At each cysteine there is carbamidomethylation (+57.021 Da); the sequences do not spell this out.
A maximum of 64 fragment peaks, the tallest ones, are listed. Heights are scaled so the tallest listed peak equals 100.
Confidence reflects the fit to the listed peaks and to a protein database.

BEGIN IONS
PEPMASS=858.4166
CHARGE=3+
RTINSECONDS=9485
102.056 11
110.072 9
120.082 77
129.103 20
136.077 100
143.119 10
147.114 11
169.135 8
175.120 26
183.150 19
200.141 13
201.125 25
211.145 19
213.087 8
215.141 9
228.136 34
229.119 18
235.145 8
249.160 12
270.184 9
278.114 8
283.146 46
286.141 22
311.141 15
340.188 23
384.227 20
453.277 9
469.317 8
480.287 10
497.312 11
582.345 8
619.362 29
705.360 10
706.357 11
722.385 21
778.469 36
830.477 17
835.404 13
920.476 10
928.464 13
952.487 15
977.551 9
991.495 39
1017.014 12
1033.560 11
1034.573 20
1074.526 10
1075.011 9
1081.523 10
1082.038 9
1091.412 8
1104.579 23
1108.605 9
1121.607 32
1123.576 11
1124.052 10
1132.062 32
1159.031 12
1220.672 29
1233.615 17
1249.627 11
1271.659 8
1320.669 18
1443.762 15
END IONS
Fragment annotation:
m/z 175.120: y1
m/z 582.345: y4
m/z 778.469: y6
m/z 952.487: y16(2+)
m/z 1017.014: y17(2+)
m/z 1081.523: y18(2+)
m/z 1132.062: y19(2+)
m/z 311.141: b2
m/z 283.146: a2
m/z 102.056: imm(E)
m/z 120.082: imm(F)
m/z 136.077: imm(Y)
Sequence: FYTEEGNLDLVYNNTPVFFIR and a sodium ion in place of a proton (+21.982 Da), position not fixed by the fragments
Posterior probability: 0.40

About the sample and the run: The sample derives from Candida albicans. Conditions of this sample: material: isolated mitochondria; extract: FASP trypsin digest. Protein cleavage by trypsin. Instrument: LTQ Orbitrap Elite; fragmentation: HCD.